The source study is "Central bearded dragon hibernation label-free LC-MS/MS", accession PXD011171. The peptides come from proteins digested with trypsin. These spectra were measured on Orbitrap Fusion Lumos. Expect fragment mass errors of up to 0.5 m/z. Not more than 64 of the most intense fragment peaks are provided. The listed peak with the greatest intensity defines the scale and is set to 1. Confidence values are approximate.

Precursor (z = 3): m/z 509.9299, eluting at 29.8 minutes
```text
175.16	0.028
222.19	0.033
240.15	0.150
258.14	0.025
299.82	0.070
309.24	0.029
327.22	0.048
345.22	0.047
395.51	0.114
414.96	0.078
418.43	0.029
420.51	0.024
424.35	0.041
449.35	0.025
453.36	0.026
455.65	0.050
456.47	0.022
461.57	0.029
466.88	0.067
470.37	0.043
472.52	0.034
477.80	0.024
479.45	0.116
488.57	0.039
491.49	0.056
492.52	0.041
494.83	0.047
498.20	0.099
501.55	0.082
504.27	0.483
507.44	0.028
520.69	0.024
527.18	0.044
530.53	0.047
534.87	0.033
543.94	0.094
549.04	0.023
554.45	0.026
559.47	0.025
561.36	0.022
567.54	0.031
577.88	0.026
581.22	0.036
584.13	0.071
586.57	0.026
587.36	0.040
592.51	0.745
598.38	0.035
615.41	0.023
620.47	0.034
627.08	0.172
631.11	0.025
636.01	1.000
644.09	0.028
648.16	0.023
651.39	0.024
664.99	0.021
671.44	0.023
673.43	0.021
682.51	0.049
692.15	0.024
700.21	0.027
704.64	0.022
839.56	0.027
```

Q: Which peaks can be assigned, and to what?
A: 636.01 = y11++ | 592.51 = y10++ | 504.27 = precursor-H2O+++ | 627.08 = y11-H2O++ | 240.15 = b2-H2O | 479.45 = y8++ | 395.51 = y10+++ | 543.94 = y9++ | 501.55 = b9++ | 345.22 = b3 | 598.38 = y5 | 175.16 = y1 | 258.14 = b2

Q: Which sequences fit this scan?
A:
#1 EKSPEETEAPVRR, probability 0.99

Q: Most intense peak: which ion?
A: The identity of the m/z 636.01 peak is y11++: the last 11 residues (SPEETEAPVRR), charge 2+.

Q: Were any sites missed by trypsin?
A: The number of missed sites is 2: after K2 and R12.

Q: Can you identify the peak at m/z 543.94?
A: It is y9++ at m/z 543.94: the last 9 residues (EETEAPVRR), charge 2+.

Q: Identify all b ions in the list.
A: b2, b3 and b9.